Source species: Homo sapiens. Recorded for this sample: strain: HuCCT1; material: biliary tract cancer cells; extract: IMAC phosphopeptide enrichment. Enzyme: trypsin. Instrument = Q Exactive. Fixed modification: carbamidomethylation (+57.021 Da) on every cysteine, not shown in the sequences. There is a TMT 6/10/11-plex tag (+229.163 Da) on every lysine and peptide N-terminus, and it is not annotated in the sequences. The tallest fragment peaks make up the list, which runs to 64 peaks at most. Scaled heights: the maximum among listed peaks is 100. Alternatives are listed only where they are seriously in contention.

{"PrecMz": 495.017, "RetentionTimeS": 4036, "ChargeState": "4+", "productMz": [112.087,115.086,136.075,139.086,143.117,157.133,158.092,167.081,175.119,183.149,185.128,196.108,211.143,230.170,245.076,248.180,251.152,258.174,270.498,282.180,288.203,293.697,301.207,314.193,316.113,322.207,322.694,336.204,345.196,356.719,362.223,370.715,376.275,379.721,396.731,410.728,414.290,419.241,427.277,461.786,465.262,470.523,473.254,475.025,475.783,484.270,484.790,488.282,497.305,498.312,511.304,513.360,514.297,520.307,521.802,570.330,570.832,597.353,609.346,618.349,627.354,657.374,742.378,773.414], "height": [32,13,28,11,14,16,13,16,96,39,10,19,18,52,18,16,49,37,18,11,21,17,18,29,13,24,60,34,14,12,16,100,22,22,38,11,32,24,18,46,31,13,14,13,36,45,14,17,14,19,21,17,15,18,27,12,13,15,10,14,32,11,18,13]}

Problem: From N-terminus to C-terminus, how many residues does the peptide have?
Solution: Residue count: 15.

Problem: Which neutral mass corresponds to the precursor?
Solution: Subtract 1.00728 from the m/z and multiply the result by 4: 1976.039 Da.

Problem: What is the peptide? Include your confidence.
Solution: DRLGS[Phospho]PLAVDEALRR (prob. 99%)

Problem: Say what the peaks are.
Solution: imm(R-NH3) = 112.087, int(LA-CO) = 157.133, y1-NH3 = 158.092, y1 = 175.119, int(PL-CO) = 183.149, int(LA) = 185.128, int(PL) = 211.143, tag ion = 230.170, int(DE) = 245.076, b2++ = 251.152, y4++ = 258.174, int(PLA) = 282.180, y2-NH3 = 314.193, int(DEA) = 316.113, y5++ = 322.694, b4++ = 336.204, b1 = 345.196, b5-H3PO4++ = 370.715, b6-H3PO4++ = 419.241, y3-NH3 = 427.277, y8++ = 465.262, parent-H3PO4++++ = 470.523, b7-H3PO4++ = 475.783, b2-NH3 = 484.270, y4-NH3 = 498.312, b8-H3PO4++ = 511.304, y9++ = 521.802, y10++ = 570.330, y10++ isotope = 570.832, b3-NH3 = 597.353, b10-H3PO4++ = 618.349, y5-NH3 = 627.354, y6-NH3 = 742.378